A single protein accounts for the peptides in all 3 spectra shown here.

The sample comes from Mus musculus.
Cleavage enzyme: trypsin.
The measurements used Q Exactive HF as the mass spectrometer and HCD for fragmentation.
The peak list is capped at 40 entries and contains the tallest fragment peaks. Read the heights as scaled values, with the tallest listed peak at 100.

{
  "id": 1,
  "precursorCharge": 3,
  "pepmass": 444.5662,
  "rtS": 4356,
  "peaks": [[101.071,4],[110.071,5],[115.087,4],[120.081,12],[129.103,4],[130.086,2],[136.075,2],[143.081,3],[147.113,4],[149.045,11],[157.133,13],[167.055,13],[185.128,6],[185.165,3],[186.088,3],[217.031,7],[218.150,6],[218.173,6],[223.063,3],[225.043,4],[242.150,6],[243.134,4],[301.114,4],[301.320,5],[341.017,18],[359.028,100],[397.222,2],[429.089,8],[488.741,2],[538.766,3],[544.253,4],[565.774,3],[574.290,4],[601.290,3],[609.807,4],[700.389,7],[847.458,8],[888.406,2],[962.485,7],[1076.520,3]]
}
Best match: LAANDFFRHQL - near certain, 99%
Peak labels: 101.071 = imm. Q | 110.071 = imm. H | 120.081 = imm. F | 157.133 = a2 | 185.128 = b2 | 242.150 = y2-H2O | 243.134 = y2-NH3 | 301.114 = internal-AND | 397.222 = y3 | 538.766 = y8 2+ | 565.774 = y9-NH3 2+ | 574.290 = y9 2+ | 601.290 = y10-NH3 2+ | 609.807 = y10 2+ | 700.389 = y5 | 847.458 = y6 | 962.485 = y7 | 1076.520 = y8

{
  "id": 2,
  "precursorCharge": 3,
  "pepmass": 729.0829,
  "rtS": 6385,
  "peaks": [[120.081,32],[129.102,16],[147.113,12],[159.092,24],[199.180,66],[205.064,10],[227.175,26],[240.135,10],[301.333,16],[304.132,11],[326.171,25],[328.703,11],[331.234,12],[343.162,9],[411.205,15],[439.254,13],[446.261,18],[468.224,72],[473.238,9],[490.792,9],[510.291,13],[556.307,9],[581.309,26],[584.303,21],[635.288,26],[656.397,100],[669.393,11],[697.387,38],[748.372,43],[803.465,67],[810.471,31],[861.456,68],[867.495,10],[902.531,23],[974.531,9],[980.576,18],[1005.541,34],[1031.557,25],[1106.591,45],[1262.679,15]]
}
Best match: LIN[+0.9840]GGIAGLIGVTCVFPIDLAK - very likely, 90%
Peak labels: 120.081 = imm. F | 129.102 = y1-H2O | 147.113 = y1 | 199.180 = a2 | 205.064 = internal-TC | 227.175 = b2 | 304.132 = internal-VTC | 326.171 = internal-PID | 328.703 = y6 2+ | 331.234 = y3 | 343.162 = internal-IN[+0.9840]GG | 439.254 = internal-PIDL | 446.261 = y4 | 473.238 = internal-FPID | 510.291 = internal-PIDLA | 656.397 = y6 | 669.393 = a8 | 697.387 = b8 | 803.465 = y7 | 810.471 = b9 | 902.531 = y8 | 980.576 = b11 | 1005.541 = y9 | 1106.591 = y10 | 1262.679 = y12

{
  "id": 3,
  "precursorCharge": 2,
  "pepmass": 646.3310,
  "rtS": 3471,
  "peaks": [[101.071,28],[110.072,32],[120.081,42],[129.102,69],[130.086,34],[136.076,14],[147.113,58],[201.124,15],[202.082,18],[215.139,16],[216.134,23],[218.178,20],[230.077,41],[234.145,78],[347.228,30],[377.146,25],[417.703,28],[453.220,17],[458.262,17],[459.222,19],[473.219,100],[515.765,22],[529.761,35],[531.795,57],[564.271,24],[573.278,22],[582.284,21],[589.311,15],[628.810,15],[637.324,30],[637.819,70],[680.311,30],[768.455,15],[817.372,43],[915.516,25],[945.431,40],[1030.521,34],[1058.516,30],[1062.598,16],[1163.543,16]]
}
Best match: NDFFRHQLSK - near certain, 99%
Peak labels: 101.071 = imm. Q | 110.072 = imm. H | 120.081 = imm. F | 129.102 = y1-H2O | 130.086 = y1-NH3 | 147.113 = y1 | 201.124 = internal-LS | 202.082 = a2 | 216.134 = y2-H2O | 230.077 = b2 | 234.145 = y2 | 347.228 = y3 | 377.146 = b3 | 458.262 = y7 2+ | 473.219 = b7 2+ | 529.761 = b8 2+ | 531.795 = y8 2+ | 564.271 = b9-H2O 2+ | 573.278 = b9 2+ | 589.311 = y9 2+ | 637.324 = parent-H2O 2+ | 637.819 = parent-NH3 2+ | 680.311 = b5 | 768.455 = y6 | 817.372 = b6 | 915.516 = y7 | 945.431 = b7 | 1030.521 = a8 | 1058.516 = b8

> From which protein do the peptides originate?
Mitochondrial glutamate carrier 1 (Slc25a22, Q9D6M3).

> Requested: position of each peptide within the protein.
LINGGIAGLIGVTCVFPIDLAK (12-33), LAANDFFRHQL (84-94), NDFFRHQLSK (87-96).

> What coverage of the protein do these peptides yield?
Coverage = 35/323 residues = 11%.